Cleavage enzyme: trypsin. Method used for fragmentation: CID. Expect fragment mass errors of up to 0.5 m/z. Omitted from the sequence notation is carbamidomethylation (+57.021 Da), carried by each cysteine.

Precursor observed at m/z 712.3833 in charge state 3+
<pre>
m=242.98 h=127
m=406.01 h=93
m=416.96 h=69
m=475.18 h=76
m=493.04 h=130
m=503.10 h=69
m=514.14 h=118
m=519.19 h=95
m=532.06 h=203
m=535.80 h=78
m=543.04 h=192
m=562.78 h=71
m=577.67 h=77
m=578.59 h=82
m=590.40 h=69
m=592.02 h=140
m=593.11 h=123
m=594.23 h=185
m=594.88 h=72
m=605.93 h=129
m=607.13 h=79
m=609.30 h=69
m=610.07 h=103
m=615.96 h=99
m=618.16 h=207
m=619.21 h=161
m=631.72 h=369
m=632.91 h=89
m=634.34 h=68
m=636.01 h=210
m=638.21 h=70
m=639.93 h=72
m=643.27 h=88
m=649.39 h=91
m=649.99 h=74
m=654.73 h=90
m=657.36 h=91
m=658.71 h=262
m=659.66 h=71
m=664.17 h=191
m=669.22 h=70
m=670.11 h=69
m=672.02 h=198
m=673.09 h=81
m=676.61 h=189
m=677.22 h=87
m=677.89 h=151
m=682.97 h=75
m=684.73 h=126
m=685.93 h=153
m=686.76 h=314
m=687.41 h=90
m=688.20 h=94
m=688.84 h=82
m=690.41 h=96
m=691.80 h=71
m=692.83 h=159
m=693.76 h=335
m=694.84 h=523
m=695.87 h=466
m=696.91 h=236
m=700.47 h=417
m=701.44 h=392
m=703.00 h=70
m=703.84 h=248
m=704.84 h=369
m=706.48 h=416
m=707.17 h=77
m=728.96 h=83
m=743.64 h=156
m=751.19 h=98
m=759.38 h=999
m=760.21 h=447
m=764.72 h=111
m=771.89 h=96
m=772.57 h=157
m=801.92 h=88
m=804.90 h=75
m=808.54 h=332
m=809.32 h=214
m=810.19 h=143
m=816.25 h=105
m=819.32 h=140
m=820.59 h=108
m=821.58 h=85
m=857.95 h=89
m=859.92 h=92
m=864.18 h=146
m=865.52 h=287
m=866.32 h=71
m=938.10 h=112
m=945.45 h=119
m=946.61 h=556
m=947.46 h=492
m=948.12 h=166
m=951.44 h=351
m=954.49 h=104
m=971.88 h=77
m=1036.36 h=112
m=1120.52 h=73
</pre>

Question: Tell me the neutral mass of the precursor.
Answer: The value is 2134.128 Da, the product of (m/z − 1.00728) and 3.

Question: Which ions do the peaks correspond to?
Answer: 819.32 (y8), 594.23 (y12^2), 759.38 (y15^2), 865.52 (y17^2), 631.72 (y18^3), 519.19 (b4), 609.30 (b11^2), 772.57 (b14^2), 816.25 (b15^2), 649.99 (b12-18^2), 590.40 (a5), 687.41 (b6-18 or y7-18), 706.48 (prec-18^3)

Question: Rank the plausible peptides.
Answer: LEYLVSSRPTAVNLSDAATK (near certain, 98%)

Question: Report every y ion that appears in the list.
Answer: y8, y12, y15, y17 and y18.